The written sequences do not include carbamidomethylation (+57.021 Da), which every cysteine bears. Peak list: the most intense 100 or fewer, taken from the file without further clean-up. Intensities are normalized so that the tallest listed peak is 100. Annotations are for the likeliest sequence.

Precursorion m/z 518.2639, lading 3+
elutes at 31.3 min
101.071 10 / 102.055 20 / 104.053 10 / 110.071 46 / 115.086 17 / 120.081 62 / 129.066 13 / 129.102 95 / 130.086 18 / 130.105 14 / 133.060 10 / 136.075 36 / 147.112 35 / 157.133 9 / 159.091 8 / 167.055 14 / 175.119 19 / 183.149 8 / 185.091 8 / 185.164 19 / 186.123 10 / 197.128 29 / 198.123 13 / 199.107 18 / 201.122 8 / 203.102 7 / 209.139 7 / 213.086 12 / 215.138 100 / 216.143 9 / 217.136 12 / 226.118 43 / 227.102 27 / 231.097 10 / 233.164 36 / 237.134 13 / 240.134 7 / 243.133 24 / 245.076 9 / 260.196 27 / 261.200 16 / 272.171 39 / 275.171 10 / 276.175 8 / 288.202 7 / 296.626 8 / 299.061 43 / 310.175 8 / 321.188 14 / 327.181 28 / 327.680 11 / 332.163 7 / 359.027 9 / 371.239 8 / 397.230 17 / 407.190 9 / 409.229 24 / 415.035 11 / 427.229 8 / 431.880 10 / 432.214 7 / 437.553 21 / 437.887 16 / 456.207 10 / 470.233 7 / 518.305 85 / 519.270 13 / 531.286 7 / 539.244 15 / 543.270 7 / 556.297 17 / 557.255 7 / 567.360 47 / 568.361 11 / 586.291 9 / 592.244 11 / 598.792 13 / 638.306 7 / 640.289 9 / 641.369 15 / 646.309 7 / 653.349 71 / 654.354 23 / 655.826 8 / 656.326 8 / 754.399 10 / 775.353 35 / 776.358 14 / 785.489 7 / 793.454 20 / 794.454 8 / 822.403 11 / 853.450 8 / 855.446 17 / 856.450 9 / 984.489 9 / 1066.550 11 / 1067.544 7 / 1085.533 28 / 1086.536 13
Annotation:
- y1, 175.119
- y2, 272.171
- y3, 409.229
- y4, 556.297
- y5, 653.349
- y5 2+, 327.181
- y6, 754.399
- y7, 855.446
- y8, 984.489
- y9, 1085.533
- y9 2+, 543.270
- y11 2+, 655.826
- y11 3+, 437.553
- b2, 243.133
- y10-NH3 2+, 598.792
- a1, 102.055
- a2, 215.138
- internal-PQTE, 456.207
- internal-PQTET, 557.255
- imm(Q), 101.071
- imm(H), 110.071
- imm(F), 120.081
- a2 M+1, 216.143
- y5 2+ M+1, 327.680
- y11 3+ M+1, 437.887
- y5 M+1, 654.354
- y11 2+ M+1, 656.326
- y7 M+1, 856.450
- y9 M+1, 1086.536
ID: EIPQTETTPFHPR
Assignment confidence: secure
Chemical formula: C69H105N19O22
Precursor mass error: +1.1 ppm
Matched intensity: 37%
Cleavages seen: 10 of 12
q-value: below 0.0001
Observed mass: 1551.770 Da

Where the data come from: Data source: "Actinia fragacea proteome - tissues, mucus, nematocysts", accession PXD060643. Organism(s): Actinia fragacea. Sample conditions: material: nematocysts; extract: SDT buffer protein extract, trypsin digest. Proteins were proteolysed with trypsin. Note that the instrument was Q Exactive HF.